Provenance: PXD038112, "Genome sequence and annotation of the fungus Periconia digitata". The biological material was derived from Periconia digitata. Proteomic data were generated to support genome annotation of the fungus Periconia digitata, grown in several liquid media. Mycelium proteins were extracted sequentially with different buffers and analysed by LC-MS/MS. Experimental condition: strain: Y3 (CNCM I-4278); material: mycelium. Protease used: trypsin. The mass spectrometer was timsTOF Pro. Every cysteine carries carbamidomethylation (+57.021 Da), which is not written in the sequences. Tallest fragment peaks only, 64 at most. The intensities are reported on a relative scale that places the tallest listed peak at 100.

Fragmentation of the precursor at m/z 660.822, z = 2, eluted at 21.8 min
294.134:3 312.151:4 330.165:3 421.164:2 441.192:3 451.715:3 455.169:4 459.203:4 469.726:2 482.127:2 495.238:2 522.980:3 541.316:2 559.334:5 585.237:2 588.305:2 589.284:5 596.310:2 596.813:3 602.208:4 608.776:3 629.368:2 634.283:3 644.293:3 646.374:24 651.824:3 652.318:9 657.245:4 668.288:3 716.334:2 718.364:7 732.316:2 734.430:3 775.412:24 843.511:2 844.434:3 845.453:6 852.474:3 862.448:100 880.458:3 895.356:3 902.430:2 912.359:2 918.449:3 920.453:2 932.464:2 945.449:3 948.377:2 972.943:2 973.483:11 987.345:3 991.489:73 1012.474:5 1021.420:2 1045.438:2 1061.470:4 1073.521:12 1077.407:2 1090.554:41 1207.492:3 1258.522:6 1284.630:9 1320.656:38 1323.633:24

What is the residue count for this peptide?
Peptide length = 12 residues.

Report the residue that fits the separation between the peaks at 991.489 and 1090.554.
Measured gap 99.065 versus residue mass 99.068: a match to valine (V).

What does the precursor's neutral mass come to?
1319.629 Da; that is (m/z − 1.00728) times 2.

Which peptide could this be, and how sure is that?
ETVESESDAILK (prob. 99%)

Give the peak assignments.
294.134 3 ?
312.151 4 b3-H2O
330.165 3 b3
421.164 2 ?
441.192 3 b4-H2O
451.715 3 ?
455.169 4 ?
459.203 4 b4
469.726 2 ?
482.127 2 ?
495.238 2 ?
522.980 3 ?
541.316 2 ?
559.334 5 y5
585.237 2 ?
588.305 2 ?
589.284 5 ?
596.310 2 y11^2
596.813 3 ?
602.208 4 ?
608.776 3 ?
629.368 2 ?
634.283 3 ?
644.293 3 ?
646.374 24 y6
651.824 3 parent-H2O^2
652.318 9 parent-NH3^2
657.245 4 ?
668.288 3 ?
716.334 2 ?
718.364 7 ?
732.316 2 ?
734.430 3 ?
775.412 24 y7
843.511 2 ?
844.434 3 y8-H2O
845.453 6 ?
852.474 3 ?
862.448 100 y8
880.458 3 ?
895.356 3 ?
902.430 2 ?
912.359 2 ?
918.449 3 ?
920.453 2 ?
932.464 2 ?
945.449 3 ?
948.377 2 b9
972.943 2 ?
973.483 11 y9-H2O
987.345 3 ?
991.489 73 y9
1012.474 5 ?
1021.420 2 ?
1045.438 2 ?
1061.470 4 b10
1073.521 12 y10-NH3
1077.407 2 ?
1090.554 41 y10
1207.492 3 ?
1258.522 6 ?
1284.630 9 ?
1320.656 38 ?
1323.633 24 ?

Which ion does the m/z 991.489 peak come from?
The ion y9 accounts for m/z 991.489: the last 9 residues (ESESDAILK), charge 1+.

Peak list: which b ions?
b3, b4, b9 and b10.

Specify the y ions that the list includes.
y5, y6, y7, y8, y9, y10 and y11.

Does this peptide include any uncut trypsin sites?
It has none.